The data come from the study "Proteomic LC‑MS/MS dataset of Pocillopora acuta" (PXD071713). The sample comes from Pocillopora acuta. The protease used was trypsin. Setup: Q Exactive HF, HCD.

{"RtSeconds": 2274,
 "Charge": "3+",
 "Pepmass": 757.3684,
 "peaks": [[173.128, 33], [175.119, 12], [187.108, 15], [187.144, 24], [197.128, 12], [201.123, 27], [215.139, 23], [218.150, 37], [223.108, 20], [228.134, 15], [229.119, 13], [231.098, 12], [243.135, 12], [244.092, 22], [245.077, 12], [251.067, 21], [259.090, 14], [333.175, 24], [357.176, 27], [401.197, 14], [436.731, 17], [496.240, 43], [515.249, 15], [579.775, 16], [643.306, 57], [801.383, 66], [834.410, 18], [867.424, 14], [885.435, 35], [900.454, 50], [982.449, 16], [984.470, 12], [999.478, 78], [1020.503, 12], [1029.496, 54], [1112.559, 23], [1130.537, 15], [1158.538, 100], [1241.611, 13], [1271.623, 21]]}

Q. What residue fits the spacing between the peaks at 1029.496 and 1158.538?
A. They sit 129.042 apart, and that matches glutamate (E) (residue mass 129.043).

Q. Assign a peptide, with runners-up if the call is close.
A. SSINRQDVEEINELFYDAK - confident

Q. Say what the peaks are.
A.
218.150: y2
333.175: y3
496.240: y4
643.306: y5
885.435: y7
999.478: y8
1112.559: y9
1241.611: y10
801.383: b7
401.197: b7++
900.454: b8
1029.496: b9
515.249: b9++
1158.538: b10
579.775: b10++
1271.623: b11
201.123: y2-NH3
867.424: y7-H2O
982.449: y8-NH3
1130.537: a10
215.139: int. EI-CO
228.134: int. IN
229.119: int. VE
243.135: int. EI
244.092: int. QD
357.176: int. EIN

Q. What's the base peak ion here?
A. m/z 1158.538 is identified as b10, representing the first 10 residues (SSINRQDVEE), charge 1+.

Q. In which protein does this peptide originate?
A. RuvB-like helicase (pdam_00024080, A0A3M6V5J3, Pocillopora damicornis), residues 318 to 336; it is shared, with other genes numbering 1.